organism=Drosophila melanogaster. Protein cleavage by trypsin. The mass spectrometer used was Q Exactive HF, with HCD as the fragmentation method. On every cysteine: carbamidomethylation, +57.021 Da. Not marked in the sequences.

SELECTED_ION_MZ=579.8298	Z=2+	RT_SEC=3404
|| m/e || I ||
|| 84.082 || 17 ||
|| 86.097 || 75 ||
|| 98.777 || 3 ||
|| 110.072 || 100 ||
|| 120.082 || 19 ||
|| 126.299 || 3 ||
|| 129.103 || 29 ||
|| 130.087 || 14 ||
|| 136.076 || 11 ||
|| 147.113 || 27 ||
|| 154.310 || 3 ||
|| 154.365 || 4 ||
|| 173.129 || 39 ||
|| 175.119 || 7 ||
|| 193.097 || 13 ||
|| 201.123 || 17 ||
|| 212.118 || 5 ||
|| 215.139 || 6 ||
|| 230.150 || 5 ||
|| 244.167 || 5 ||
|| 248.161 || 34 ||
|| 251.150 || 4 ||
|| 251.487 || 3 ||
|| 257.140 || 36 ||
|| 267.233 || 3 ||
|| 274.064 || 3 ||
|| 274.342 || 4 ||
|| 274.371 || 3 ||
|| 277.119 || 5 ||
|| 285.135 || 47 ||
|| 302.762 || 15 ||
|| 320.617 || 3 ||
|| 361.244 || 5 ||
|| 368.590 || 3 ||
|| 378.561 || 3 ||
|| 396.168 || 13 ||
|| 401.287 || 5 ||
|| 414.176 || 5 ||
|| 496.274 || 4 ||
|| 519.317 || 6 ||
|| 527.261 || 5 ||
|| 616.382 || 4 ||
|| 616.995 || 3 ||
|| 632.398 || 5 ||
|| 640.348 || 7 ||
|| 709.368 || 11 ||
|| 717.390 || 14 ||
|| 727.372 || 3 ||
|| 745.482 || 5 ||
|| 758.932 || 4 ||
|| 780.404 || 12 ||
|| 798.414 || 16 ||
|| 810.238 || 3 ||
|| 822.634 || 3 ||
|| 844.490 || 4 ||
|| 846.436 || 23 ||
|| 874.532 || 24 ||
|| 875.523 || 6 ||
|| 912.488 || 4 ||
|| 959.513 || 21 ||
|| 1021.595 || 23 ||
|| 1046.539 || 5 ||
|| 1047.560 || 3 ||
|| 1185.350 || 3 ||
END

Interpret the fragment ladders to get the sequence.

The precursor sits at m/z 579.8298 with charge 2+, so the neutral mass is 1157.645 Da.

From a start of water plus a proton (19.018), the y ions read from the C-terminal end:
y1 147.113: +128.095 = K
y2 248.161: +101.048 = T
y3 361.244: +113.083 = L/I
y5 519.317: +158.073 = perhaps A + S, or G + T (order unknown)
y6 632.398: +113.081 = L/I
y7 745.482: +113.084 = L/I
y8 874.532: +129.050 = E
y9 1021.595: +147.063 = F
Whole peptide (MH+) minus the last y ion: 137.06 = H

b fragments, read from the N-terminus, starting with one proton (1.007):
b2 285.135: +284.128 = perhaps F + H (order unknown)
b3 414.176: +129.041 = E
b4 527.261: +113.085 = L/I
b5 640.348: +113.087 = L/I
b6 727.372: +87.024 = S
b7 798.414: +71.042 = A
Gap from the last b ion to MH+ - H2O: 342.23 = a gap, left open

Record: peptide HFELLSALTK, matched; mass 1157.644 Da, calculated. These steps cannot tell L from I.

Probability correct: 0.99
Annotated peaks: 84.082 -> immonium K-NH3; 86.097 -> immonium L/I; 110.072 -> immonium H; 120.082 -> immonium F; 129.103 -> y1-H2O; 130.087 -> y1-NH3; 147.113 -> y1; 215.139 -> internal LT; 230.150 -> y2-H2O; 248.161 -> y2; 257.140 -> a2; 277.119 -> internal FE; 285.135 -> b2; 361.244 -> y3; 396.168 -> b3-H2O; 414.176 -> b3; 519.317 -> y5; 527.261 -> b4; 632.398 -> y6; 640.348 -> b5; 709.368 -> b6-H2O; 727.372 -> b6; 745.482 -> y7; 780.404 -> b7-H2O; 798.414 -> b7; 874.532 -> y8; 1021.595 -> y9
Probably mixed in: LSIENSDLLR (2+, m/z 580.32): 175.119 -> y1; 201.123 -> b2; 401.287 -> y3; 717.390 -> y6; 846.436 -> y7; 959.513 -> y8